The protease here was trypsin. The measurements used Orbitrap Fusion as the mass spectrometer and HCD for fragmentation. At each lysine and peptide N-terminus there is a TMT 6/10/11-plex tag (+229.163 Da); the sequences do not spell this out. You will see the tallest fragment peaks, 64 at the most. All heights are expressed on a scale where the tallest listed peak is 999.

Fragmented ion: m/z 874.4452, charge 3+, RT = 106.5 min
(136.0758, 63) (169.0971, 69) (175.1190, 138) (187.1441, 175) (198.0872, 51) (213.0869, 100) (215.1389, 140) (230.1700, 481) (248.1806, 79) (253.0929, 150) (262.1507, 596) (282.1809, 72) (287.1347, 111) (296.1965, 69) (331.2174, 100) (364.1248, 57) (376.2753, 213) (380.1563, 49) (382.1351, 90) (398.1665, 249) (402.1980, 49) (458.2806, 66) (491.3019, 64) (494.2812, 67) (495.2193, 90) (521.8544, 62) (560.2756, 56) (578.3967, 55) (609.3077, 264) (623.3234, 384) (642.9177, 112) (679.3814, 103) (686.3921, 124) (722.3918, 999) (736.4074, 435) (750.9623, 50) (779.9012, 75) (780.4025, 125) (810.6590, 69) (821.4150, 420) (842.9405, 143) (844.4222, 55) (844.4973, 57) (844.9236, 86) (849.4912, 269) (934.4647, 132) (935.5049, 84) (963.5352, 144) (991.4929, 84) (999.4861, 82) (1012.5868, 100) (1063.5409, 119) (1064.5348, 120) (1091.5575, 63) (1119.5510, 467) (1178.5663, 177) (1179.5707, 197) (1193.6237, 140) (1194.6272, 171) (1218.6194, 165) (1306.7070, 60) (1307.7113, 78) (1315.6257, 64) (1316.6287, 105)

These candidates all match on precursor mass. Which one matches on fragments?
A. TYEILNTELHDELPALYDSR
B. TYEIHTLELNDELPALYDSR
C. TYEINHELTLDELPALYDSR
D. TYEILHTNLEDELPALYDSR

Answer: A (TYEILNTELHDELPALYDSR).

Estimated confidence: very strong, 99%
Identified fragments: 136.0758 = immonium Y; 169.0971 = int. PA; 175.1190 = y1; 230.1700 = tag ion; 253.0929 = int. HD; 262.1507 = y2; 282.1809 = int. LPA; 331.2174 = b1; 364.1248 = int. HDE-H2O; 382.1351 = int. HDE; 494.2812 = b2; 495.2193 = int. ELHD; 623.3234 = b3; 722.3918 = b10++; 736.4074 = b4; 779.9012 = b11++; 780.4025 = b11++ iso1; 821.4150 = y7; 844.4222 = b12++; 844.9236 = b12++ iso1; 849.4912 = b5; 934.4647 = y16-H2O++; 963.5352 = b6; 991.4929 = y17-NH3++; 1063.5409 = y9; 1064.5348 = y18++; 1178.5663 = y10; 1179.5707 = y10 iso1; 1193.6237 = b8; 1194.6272 = b8 iso1; 1306.7070 = b9; 1307.7113 = b9 iso1; 1315.6257 = y11